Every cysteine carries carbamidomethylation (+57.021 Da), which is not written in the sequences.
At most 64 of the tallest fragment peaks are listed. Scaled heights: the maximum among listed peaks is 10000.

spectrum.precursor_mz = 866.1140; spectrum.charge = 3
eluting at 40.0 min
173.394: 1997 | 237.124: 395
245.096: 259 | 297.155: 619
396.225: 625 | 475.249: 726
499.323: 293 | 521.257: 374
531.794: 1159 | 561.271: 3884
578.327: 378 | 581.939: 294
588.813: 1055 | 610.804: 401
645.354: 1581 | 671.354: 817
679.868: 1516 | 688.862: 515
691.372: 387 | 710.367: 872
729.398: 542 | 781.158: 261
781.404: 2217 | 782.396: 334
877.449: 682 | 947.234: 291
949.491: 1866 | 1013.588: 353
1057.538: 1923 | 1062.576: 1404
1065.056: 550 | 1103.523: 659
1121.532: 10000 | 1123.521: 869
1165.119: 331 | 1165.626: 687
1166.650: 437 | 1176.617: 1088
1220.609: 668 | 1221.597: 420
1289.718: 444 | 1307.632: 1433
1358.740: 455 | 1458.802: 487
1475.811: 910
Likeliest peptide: GIAHTMVAPALNLSVPM(+15.99)WGLSGTEK (confidence 85%)
PTMs: oxidation on M17
Formula: C115H186N30O34S2
Theoretical neutral mass: 2595.3189 Da
Matched intensity: 79%
Cleavages seen: 11 of 24
From protein: Uncharacterized protein (FEAC_24950, A0A0D8FU75)
Location: 138-162
Precursor neutral mass: 2595.320 Da
Order not shown by the fragments: G1-V7, P9-A10, P16-M17, G19-L20, S21-K25
Peaks accounted for: {"PM(+15.99) internal": 245.096, "PALN internal": 396.225, "b10++": 475.249, "y5": 521.257, "b11++": 531.794, "y10++": 561.271, "b12++": 588.813, "y11++": 610.804, "b13++": 645.354, "b14-H2O++": 679.868, "b14++": 688.862, "y7": 691.372, "b7": 710.367, "b15-H2O++": 729.398, "b8": 781.404, "y8": 877.449, "b10": 949.491, "y10-CH4SO": 1057.538, "b11": 1062.576, "y10-H2O": 1103.523, "y10": 1121.532, "b12": 1176.617, "y11": 1220.609, "b13": 1289.718, "y12": 1307.632, "b14-H2O": 1358.740, "b15": 1475.811}

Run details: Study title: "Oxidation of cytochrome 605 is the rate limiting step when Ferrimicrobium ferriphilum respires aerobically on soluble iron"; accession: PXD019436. This one is from Ferrimicrobium acidiphilum DSM 19497. Digestion protease: trypsin. Run on Orbitrap Fusion, fragmented with HCD.